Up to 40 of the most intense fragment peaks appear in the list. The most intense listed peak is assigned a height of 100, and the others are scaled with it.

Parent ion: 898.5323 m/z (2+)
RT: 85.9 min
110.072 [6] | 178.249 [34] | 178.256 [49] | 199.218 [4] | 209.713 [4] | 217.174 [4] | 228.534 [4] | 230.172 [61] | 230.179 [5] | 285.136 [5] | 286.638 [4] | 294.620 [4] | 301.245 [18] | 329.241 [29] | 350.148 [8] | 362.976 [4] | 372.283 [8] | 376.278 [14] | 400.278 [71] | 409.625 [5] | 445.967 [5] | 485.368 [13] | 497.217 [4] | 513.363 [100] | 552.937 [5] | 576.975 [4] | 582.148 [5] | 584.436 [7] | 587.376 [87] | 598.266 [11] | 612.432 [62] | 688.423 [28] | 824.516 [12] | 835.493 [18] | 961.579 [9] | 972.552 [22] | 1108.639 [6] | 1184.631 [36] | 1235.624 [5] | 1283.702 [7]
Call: [TMT6plex]-VALVPDHFTPNK[TMT6plex]
Chance of being right: 99%
Mods: a TMT 6/10/11-plex tag on the N-terminus and a TMT 6/10/11-plex tag on K12
Theoretical neutral mass: 1795.0398 Da
Matched intensity: 82%
Bonds covered: 9 of 11
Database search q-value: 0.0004
Species: Desulfitobacterium hafniense
Precursor neutral mass: 1795.050 Da
Residues the ladder does not order: P5-D6, P10-N11
Assigned peaks:
| m/z | ion |
|---|---|
| 110.07 | imm H |
| 230.17 | whole tag |
| 285.14 | HF internal |
| 301.25 | a1 |
| 329.24 | b1 |
| 350.15 | PDH internal |
| 372.28 | a2 |
| 376.28 | y1 |
| 400.28 | b2 |
| 485.37 | a3 |
| 497.22 | PDHF internal |
| 513.36 | b3 |
| 584.44 | a4 |
| 587.38 | y3 |
| 598.27 | PDHFT internal |
| 612.43 | b4 |
| 688.42 | y4 |
| 824.52 | b6 |
| 835.49 | y5 |
| 961.58 | b7 |
| 972.55 | y6 |
| 1108.64 | b8 |
| 1184.63 | y8 |
| 1283.70 | y9 |

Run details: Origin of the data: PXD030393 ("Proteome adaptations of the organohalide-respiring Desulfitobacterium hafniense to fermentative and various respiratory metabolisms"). Origin (species): Desulfitobacterium hafniense DCB-2. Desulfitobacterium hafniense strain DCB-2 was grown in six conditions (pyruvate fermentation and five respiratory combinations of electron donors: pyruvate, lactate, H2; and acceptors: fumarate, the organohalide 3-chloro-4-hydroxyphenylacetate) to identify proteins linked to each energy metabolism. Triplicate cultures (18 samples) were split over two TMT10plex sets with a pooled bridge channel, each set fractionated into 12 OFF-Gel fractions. Digestion enzyme: trypsin. Recorded with HCD fragmentation (instrument: Orbitrap Fusion Lumos).